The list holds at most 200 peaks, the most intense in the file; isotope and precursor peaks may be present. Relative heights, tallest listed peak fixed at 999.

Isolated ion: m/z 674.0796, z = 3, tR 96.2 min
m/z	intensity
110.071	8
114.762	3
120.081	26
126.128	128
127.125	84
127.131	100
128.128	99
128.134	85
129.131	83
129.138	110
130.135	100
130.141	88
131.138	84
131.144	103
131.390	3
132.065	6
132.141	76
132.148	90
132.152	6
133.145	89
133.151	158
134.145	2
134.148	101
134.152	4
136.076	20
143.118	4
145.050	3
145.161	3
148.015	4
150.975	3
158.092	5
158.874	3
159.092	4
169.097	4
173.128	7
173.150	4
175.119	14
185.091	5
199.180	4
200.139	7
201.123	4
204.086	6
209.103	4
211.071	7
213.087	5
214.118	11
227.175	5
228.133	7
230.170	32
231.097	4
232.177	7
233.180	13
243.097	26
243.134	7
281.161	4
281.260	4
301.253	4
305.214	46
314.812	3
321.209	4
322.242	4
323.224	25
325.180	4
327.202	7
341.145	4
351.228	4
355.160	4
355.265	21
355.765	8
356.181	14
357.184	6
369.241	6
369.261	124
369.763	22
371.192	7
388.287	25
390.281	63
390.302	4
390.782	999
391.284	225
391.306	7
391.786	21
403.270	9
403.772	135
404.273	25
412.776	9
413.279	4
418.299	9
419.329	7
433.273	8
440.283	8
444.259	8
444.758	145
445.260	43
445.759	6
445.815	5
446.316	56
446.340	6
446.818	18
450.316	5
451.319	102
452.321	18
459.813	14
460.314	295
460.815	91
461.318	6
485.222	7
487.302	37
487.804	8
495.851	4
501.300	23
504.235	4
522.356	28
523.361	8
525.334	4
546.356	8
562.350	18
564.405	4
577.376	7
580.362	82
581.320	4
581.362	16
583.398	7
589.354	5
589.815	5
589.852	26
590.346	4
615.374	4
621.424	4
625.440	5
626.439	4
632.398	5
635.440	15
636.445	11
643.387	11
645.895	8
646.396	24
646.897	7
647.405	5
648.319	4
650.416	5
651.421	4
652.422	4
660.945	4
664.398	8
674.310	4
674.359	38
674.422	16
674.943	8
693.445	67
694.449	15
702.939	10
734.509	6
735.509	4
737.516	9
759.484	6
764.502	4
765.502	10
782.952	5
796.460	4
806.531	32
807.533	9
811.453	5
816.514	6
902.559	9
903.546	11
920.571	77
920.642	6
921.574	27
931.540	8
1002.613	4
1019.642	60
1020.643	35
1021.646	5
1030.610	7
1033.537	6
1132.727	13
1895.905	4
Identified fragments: [(126.128, "reporter"), (127.125, "reporter"), (127.131, "reporter"), (128.128, "reporter"), (128.134, "reporter"), (129.131, "reporter"), (129.138, "reporter"), (130.135, "reporter"), (130.141, "reporter"), (131.138, "reporter"), (131.144, "reporter"), (132.141, "reporter"), (132.148, "reporter"), (132.152, "reporter"), (133.145, "reporter"), (133.151, "reporter"), (134.145, "reporter"), (134.148, "reporter"), (134.152, "reporter"), (305.214, "intact tag"), (327.202, "int(LVN)"), (369.261, "b1++"), (369.763, "b1++ isotope"), (403.772, "y4++"), (404.273, "y4++ isotope"), (440.283, "int(LVNL)"), (444.758, "b2++"), (445.260, "b2++ isotope"), (445.759, "b2++ 2nd isotope"), (451.319, "y1"), (452.321, "y1 isotope"), (501.300, "b3++"), (562.350, "y2-H2O"), (580.362, "y2"), (581.362, "y2 isotope"), (664.398, "b6++"), (693.445, "y3"), (694.449, "y3 isotope"), (737.516, "b1"), (806.531, "y4"), (807.533, "y4 isotope"), (902.559, "y5-H2O"), (903.546, "y5-NH3"), (920.571, "y5"), (921.574, "y5 isotope"), (1002.613, "y6-NH3"), (1019.642, "y6"), (1020.643, "y6 isotope"), (1021.646, "y6 2nd isotope"), (1132.727, "y7")]
Best candidate: [+304.2071]-K[+304.2071]C[+47.9847]LVNLIEK[+304.2071]
Confidence in the match: very likely
Also possible: none close
Modifications: a TMTpro tag on the N-terminus, a TMTpro tag on K1, trioxidation on C2 and a TMTpro tag on K9 | Chemical formula: C71[13C]21H161N15[15N]6O25S | Theoretical neutral mass: 2019.2220 Da | Precursor error: -2.5 ppm | Share of listed intensity explained: 50% | Bond coverage: 8 of 8 | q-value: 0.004 | From protein: Complement factor B (CFB, P00751) | Species: Homo sapiens | Stretches of unproven order: none

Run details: This sample is of Homo sapiens origin. Cleavage enzyme: trypsin. For these measurements the instrument was Orbitrap Exploris 480 and fragmentation was done by HCD.